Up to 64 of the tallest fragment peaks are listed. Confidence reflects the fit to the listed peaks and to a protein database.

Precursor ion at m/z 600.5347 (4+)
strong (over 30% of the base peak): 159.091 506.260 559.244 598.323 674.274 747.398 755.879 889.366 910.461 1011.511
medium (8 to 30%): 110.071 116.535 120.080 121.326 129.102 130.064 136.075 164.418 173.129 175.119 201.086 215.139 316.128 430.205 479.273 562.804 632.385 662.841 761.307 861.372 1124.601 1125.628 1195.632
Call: RTGDEDSQWEAITYDEVTKR
Match probability: 99%
Not ruled out: -
Modified residues: none | Molecular formula: C101H155N29O39 | Precursor error: +2.5 ppm | Intensity explained: 82% | Cleavages seen: 12 of 19 | Observed mass: 2398.110 Da
Ion assignments:
imm Y 136.075
imm W 159.091
y1 175.119
internal EA 201.086
internal IT 215.139
internal WE 316.128
b4 430.205
y8++ 506.260
b5 559.244
y9++ 562.804
y10++ 598.323
y11++ 662.841
b6 674.274
y6 747.398
y12++ 755.879
b7 761.307
a8 861.372
b8 889.366
y7 910.461
y8 1011.511
y9 1124.601
y10 1195.632

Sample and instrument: Sample species: Toxoplasma gondii ME49. The sample: strain: ME49; extract: in-gel tryptic digest. Digestion protease: trypsin. Run on Orbitrap Eclipse.